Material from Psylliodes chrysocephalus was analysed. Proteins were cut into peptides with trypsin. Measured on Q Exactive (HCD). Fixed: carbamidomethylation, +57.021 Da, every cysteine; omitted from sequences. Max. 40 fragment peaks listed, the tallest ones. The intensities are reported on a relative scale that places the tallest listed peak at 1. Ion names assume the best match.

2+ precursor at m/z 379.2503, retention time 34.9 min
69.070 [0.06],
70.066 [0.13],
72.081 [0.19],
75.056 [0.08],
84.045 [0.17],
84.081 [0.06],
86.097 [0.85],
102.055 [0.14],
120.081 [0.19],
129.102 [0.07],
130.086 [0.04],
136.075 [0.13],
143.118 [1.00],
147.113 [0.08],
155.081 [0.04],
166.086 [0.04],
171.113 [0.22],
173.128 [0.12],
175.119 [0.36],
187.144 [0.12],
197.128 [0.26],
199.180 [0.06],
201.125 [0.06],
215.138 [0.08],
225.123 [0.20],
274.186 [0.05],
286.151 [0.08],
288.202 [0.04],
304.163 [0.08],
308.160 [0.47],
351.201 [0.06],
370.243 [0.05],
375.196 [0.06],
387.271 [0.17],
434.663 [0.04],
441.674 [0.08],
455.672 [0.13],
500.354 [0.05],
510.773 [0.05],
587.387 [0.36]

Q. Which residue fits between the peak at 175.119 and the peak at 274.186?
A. The interval measures 99.067 and matches valine (V), residue mass 99.068.

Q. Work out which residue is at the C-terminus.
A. Arginine, R.

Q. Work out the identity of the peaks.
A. 175.119 is y1 +R; 274.186 is y2 +V; 387.271 is y3 +L; 500.354 is y4 +L; 587.387 is y5 +S; 171.113 is b2 +GI; 143.118 is a2; 370.243 is prec-H2O 2+; 173.128 is internal IS-CO; 201.125 is internal IS; 72.081 is Imm-V; 86.097 is Imm-L/I

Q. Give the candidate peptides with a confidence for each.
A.
#1 GISLLVR: secure

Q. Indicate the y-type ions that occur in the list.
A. y1, y2, y3, y4 and y5.

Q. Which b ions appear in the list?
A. b2.

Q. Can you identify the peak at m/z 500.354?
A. m/z 500.354 = y4; the last 4 residues (LLVR), charge 1+.